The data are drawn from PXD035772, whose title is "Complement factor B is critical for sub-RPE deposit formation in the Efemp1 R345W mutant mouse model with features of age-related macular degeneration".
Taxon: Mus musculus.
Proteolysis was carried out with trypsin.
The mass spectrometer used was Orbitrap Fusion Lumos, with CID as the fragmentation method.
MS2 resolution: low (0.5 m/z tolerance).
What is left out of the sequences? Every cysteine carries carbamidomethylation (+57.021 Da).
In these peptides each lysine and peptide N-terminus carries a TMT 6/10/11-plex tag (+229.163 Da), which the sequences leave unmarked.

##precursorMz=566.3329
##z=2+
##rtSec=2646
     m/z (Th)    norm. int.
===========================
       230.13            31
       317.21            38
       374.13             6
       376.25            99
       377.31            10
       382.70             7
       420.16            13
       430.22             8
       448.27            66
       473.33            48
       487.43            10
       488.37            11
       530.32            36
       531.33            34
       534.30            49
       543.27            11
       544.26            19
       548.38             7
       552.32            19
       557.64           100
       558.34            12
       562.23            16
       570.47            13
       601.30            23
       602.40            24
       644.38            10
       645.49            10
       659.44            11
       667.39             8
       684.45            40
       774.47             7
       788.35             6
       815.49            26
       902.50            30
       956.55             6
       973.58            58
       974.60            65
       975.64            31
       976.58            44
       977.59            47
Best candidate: M[+15.9949]AGGPPK - 85%; MSPGGPK - 15%
Mods: oxidation on M1; Elemental formula: C44[13C]8H88N10[15N]2O13S; Monoisotopic mass: 1130.6524 Da; Precursor mass error: -1.0 ppm; Intensity explained: 41%; Protein: Sorting nexin-30 (Snx30, Q8CE50); Position in protein: 1-7; Residues whose order the peaks leave open: M1-A2
Assignments, taking the likeliest candidate:
376.25,y1
420.16,a2
430.22,b2-H2O
448.27,b2
473.33,y2
544.26,b4-H2O
552.32,y3-H2O
557.64,precursor-H2O^2+
562.23,b4
570.47,y3
659.44,b5
667.39,y5-NH3
684.45,y5